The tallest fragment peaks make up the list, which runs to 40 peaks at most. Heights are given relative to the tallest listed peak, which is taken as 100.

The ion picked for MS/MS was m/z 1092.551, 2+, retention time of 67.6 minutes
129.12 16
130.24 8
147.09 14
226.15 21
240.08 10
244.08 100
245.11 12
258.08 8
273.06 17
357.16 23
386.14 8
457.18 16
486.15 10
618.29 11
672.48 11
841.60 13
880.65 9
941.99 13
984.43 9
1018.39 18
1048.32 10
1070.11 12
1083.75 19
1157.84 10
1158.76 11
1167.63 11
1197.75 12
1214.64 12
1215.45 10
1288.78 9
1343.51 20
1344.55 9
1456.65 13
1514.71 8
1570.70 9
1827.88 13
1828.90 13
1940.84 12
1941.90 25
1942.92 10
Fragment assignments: [(244.08, "y2"), (357.16, "y3"), (226.15, "y2-H2O"), (1343.51, "b12"), (1083.75, "precursor-H2O 2+"), (1018.39, "b9"), (129.12, "y1-H2O"), (457.18, "b5"), (147.09, "y1"), (1827.88, "b17"), (1828.90, "b17 M+1"), (1456.65, "b13"), (1214.64, "b11"), (1940.84, "b18"), (672.48, "b12 2+"), (486.15, "y4"), (1215.45, "b11 M+1"), (240.08, "b3-H2O"), (1570.70, "b15"), (1344.55, "b12 M+1"), (386.14, "b4"), (258.08, "b3")]
Interpretation: [+42.0106]-ASGQAEEFRPVELGGQELPK
Probability: 0.99
Modifications: acetylation on the N-terminus | Backbone bonds with an ion: 12 of 19 | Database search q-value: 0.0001 | Source protein: MGC68514 protein (tprg1.L, Q6P416) | Location: 2-21 | Measured neutral mass: 2183.087 Da | Residues the ladder does not order: A1-G3, E6-R9, P10-V11

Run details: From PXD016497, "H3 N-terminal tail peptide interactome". The sample was prepared from Xenopus laevis. Experimental condition: material: egg extract; extract: biotinylated H3.3 N-terminal tail peptide pull-down, streptavidin beads. Enzymatic digestion was performed using trypsin. Acquisition: HCD on Orbitrap Fusion. The fragment scans are low resolution (about ±0.5 m/z).